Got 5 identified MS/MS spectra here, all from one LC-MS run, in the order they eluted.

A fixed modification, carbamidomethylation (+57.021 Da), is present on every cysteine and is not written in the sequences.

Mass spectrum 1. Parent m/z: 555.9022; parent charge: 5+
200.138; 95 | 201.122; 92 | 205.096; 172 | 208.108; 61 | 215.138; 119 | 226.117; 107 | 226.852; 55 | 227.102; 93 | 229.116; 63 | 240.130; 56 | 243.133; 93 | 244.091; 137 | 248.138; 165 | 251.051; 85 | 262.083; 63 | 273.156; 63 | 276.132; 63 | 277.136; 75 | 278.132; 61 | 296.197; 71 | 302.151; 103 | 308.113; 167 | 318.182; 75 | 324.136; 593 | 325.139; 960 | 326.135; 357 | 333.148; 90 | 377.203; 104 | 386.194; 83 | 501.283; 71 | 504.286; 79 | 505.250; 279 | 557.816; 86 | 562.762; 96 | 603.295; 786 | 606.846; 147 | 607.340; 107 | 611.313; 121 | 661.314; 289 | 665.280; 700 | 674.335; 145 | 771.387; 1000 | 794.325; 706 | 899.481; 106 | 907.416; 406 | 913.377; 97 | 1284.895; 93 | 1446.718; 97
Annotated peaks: 377.203 is y3 +TEK; 603.295 is y5 +PE; 302.151 is y5 2+; 674.335 is y6 +A; 771.387 is y7 +P; 386.194 is y7 2+; 899.481 is y8 +K; 606.846 is y11 2+ +VTI; 200.138 is b2 +AK; 661.314 is b11 2+
Call: AKDQLTCNKFDLKVTIKPAPETEK with an M+1 precursor
Confidence: 0.90
Formula: C122H204N32O39S
Calculated mass: 2773.4684 Da

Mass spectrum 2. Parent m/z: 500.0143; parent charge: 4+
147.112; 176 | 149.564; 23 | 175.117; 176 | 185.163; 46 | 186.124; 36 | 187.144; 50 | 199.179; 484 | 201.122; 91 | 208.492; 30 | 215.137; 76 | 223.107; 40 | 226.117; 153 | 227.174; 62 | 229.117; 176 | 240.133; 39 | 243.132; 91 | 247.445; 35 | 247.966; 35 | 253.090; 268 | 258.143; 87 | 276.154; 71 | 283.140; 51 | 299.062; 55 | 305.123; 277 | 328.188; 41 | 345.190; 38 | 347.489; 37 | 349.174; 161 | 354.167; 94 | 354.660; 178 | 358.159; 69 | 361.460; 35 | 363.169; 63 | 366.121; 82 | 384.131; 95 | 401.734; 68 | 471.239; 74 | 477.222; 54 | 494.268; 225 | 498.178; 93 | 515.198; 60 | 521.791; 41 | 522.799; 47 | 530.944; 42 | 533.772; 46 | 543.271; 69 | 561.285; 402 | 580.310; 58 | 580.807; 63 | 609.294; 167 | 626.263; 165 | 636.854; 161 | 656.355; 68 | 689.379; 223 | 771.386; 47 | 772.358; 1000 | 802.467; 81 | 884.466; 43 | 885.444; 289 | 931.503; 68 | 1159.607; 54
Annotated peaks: 147.112 is y1 +K; 276.154 is y2 +E; 561.285 is y5 +GDI; 689.379 is y6 +K; 345.190 is y6 2+; 802.467 is y7 +L; 401.734 is y7 2+; 931.503 is y8 +E; 522.799 is y9 2+ +L; 1159.607 is y10 +D; 580.310 is y10 2+; 636.854 is y11 2+ +L; 253.090 is b2 +HD; 384.131 is b3 +M; 498.178 is b4 +N; 626.263 is b5 +K; 363.169 is b6 2+ +V; 477.222 is b8 2+ +LD; 533.772 is b9 2+ +L; 258.143 is y2-H2O; 543.271 is y5-H2O; 366.121 is b3-H2O; 305.123 is b5-NH3 2+; 354.167 is b6-H2O 2+; 354.660 is b6-NH3 2+; 186.124 is int. KG; 201.122 is int. LD-CO; 215.137 is int. LE-CO; 229.117 is int. LD; 243.132 is int. LE; 358.159 is int. DLE; 471.239 is int. LDLE; 580.807 is y10 2+ isotope
Call: HDMNKVLDLELKGDIEK
Confidence: 0.99
Formula: C86H145N23O29S
Calculated mass: 1996.0299 Da

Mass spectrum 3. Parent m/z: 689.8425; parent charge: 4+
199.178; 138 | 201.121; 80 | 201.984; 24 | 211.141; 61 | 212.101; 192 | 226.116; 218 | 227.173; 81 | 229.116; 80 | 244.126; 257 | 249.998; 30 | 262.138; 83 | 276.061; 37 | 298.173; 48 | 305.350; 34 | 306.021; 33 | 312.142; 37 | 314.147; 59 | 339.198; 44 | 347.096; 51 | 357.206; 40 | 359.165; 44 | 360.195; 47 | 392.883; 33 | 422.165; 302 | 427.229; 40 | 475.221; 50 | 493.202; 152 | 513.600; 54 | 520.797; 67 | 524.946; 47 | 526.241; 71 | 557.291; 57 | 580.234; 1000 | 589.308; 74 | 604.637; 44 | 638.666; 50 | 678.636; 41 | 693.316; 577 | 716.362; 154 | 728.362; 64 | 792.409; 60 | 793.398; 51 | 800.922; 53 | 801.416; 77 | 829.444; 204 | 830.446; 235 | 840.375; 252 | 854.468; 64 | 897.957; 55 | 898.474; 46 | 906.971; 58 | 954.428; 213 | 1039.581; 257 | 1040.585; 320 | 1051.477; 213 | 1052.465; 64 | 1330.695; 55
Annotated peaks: 262.138 is y2 +DK; 422.165 is y3 +C; 493.202 is y4 +A; 580.234 is y5 +S; 693.316 is y6 +L; 840.375 is y7 +F; 954.428 is y8 +N; 1051.477 is y9 +P; 526.241 is y9 2+; 244.126 is y2-H2O; 199.178 is int. LL-CO; 201.121 is int. SL; 212.101 is int. PN; 227.173 is int. LL; 276.061 is int. CD; 298.173 is int. PSL; 347.096 is int. ACD; 359.165 is int. NFP
Call: (carb)-IEKPSLLTMMKENFPNFLSACDK
Confidence: 0.90
Formula: C121H194N30O37S3
Calculated mass: 2755.3383 Da

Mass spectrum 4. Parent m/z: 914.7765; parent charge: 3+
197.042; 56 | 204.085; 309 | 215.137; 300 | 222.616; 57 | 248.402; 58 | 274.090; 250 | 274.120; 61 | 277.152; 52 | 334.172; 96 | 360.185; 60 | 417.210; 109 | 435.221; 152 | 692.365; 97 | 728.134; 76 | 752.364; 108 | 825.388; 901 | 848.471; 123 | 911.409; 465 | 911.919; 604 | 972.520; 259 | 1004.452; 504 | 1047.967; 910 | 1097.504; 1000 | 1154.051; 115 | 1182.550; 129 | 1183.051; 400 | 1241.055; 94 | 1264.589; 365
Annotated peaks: 692.365 is y6; 848.471 is y7 +R; 825.388 is y14 2+; 911.409 is y16 2+ +GD; 1004.452 is y17 2+ +W; 1047.967 is y18 2+ +S; 1097.504 is y19 2+ +V; 1154.051 is y20 2+ +I; 1182.550 is y21 2+ +G; 215.137 is b2 +TL; 435.221 is b4 +YG; 360.185 is b3-H2O; 417.210 is b4-H2O; 277.152 is int. LY; 334.172 is int. LYG; 911.919 is y16 2+ isotope; 1183.051 is y21 2+ isotope
Call: TLYGIVSWGDFPCGQPDRPGVYTR with an M+1 precursor
Confidence: 0.90
Formula: C124H181N33O36S
Calculated mass: 2740.3068 Da

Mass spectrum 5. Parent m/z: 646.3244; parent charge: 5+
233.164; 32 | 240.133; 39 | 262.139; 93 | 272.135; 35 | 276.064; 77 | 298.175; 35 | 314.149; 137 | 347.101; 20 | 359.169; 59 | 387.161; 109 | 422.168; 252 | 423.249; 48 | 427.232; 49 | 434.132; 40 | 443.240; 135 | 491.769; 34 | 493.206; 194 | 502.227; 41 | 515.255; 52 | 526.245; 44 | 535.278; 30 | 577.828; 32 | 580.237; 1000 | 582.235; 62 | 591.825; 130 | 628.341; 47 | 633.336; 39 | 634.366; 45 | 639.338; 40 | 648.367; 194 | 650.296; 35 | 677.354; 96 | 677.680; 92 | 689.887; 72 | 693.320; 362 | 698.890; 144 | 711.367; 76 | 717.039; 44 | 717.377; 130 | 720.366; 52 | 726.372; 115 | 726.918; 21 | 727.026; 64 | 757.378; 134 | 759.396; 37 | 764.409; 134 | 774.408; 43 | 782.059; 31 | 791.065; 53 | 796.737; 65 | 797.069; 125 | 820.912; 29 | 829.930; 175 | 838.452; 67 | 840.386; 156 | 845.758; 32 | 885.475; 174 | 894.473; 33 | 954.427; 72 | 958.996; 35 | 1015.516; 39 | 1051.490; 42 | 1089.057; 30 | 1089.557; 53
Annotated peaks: 262.139 is y2 +DK; 422.168 is y3 +C; 493.206 is y4 +A; 580.237 is y5 +S; 693.320 is y6 +L; 840.386 is y7 +F; 954.427 is y8 +N; 1051.490 is y9 +P; 526.245 is y9 2+; 272.135 is b2 +RD; 387.161 is b3 +D; 515.255 is b4 +K; 628.341 is b5 +I; 757.378 is b6 +E; 885.475 is b7 +K; 443.240 is b7 2+; 491.769 is b8 2+ +P; 535.278 is b9 2+ +S; 591.825 is b10 2+ +L; 648.367 is b11 2+ +L; 698.890 is b12 2+ +T; 764.409 is b13 2+ +M; 829.930 is b14 2+ +M; 639.338 is b16 3+ +KE; 1015.516 is b17 2+ +N; 677.354 is b17 3+; 1089.057 is b18 2+ +F; 726.372 is b18 3+; 796.737 is b20 3+ +PN; 845.758 is b21 3+ +F; 689.887 is b12-H2O 2+; 359.169 is a3; 276.064 is int. CD; 298.175 is int. PSL; 347.101 is int. ACD; 434.132 is int. SACD; 797.069 is b20 3+ isotope; 1089.557 is b18 2+ isotope
Call: RDDKIEKPSLLTMMKENFPNFLSACDK
Confidence: 0.99
Formula: C140H227N37O44S3
Calculated mass: 3226.5825 Da

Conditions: Source organism: Homo sapiens. Sample conditions: material: urine; method: MStern blot, Q Exactive, 75 min gradient, DDA. Peptides were produced with trypsin as the protease. Fragmentation by HCD.